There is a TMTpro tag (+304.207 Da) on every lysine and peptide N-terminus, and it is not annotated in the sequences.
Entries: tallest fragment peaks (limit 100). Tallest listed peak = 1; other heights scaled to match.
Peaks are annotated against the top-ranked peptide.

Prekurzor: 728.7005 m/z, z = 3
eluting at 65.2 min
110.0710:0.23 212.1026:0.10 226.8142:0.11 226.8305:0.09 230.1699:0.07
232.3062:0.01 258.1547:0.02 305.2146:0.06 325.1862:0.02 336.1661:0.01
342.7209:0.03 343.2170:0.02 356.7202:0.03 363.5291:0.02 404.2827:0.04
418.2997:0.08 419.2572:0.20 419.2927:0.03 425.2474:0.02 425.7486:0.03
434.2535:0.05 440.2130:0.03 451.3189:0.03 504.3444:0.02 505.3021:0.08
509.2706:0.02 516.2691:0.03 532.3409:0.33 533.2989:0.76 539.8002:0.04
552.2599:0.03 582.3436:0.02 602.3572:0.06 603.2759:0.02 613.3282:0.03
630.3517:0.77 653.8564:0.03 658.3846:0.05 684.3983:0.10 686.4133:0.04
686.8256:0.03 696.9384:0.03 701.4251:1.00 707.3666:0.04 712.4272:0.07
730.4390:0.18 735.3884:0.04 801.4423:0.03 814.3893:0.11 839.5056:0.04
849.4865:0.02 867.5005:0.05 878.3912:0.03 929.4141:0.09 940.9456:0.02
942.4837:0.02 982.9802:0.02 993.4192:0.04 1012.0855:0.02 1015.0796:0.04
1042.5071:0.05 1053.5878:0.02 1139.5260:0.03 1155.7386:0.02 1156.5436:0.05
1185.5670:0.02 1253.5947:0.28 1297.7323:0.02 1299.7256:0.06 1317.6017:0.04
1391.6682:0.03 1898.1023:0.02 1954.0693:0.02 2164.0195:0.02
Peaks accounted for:
878.3912  y6
993.4192  y7 +D
1317.6017  y10 +PNI
418.2997  b1 +L
532.3409  b2 +N
730.4390  b4 +PT
867.5005  b5 +H
434.2535  b5^2+
539.8002  b7^2+ +PN
653.8564  b9^2+ +ID
735.3884  b10^2+ +Y
552.2599  y4-64
814.3893  y6-64
929.4141  y7-64
1042.5071  y8-64
1156.5436  y9-64
1253.5947  y10-64
712.4272  b4-18
849.4865  b5-18
425.2474  b5-18^2+
504.3444  a2
839.5056  a5
707.3666  p-64^3+
325.1862  internal PNI
336.1661  internal PTH
440.2130  internal PNID
603.2759  internal PNIDY
110.0710  imm(H)
305.2146  intact tag
Likeliest peptide: LNPTHPNIDYVM[Oxidation]YMR
Probability: 0.55
Lower-ranked matches: LNPTHPNIDYVMYM[Oxidation]R [0.45]
These differ only in where the modification sits.
Observed mass: 2183.080 Da

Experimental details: The protease used was trypsin. Acquisition was done on Orbitrap Fusion Lumos.